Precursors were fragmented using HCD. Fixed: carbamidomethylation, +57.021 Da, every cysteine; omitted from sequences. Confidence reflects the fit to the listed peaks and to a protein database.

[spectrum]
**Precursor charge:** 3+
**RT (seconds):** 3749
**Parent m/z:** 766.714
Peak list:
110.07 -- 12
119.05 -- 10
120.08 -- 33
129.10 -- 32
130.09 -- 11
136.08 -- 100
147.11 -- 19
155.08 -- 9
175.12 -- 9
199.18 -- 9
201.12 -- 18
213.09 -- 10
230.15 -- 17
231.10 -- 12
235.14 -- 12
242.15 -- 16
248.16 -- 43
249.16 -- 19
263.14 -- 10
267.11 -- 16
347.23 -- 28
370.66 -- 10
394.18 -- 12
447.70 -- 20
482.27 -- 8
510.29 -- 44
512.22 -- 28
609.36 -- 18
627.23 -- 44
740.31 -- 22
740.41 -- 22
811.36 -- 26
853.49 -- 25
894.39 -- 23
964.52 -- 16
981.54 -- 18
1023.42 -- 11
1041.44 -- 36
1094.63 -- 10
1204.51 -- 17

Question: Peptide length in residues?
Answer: It has 20 residues.

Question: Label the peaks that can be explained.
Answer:
110.07: imm H
129.10: y1-H2O
130.09: y1-NH3
136.08: imm Y
147.11: y1
201.12: int. VT
213.09: int. ET-H2O
230.15: y2-H2O
231.10: int. ET
235.14: int. VY-CO
242.15: int. LQ
248.16: y2
263.14: int. VY
267.11: b2
347.23: y3
370.66: b7++
394.18: int. MVY
447.70: b9-H2O++
482.27: y8-H2O++
510.29: y4
512.22: b10-H2O++
609.36: y5
627.23: b6
740.31: b7
811.36: b8
853.49: y7
894.39: b9-H2O
964.52: y8-NH3
981.54: y8
1041.44: b10
1094.63: y9
1204.51: b11

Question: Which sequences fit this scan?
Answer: HETSGDLATEYLQLMVYVTK
P(correct): 99%

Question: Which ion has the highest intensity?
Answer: m/z 136.08 is identified as imm Y, representing the immonium ion of tyrosine.

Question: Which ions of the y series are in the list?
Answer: y1, y2, y3, y4, y5, y7, y8 and y9.

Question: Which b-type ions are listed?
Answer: b2, b6, b7, b8, b10 and b11.

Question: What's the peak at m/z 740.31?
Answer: Identity of m/z 740.31: b7 - the first 7 residues (HETSGDL), charge 1+.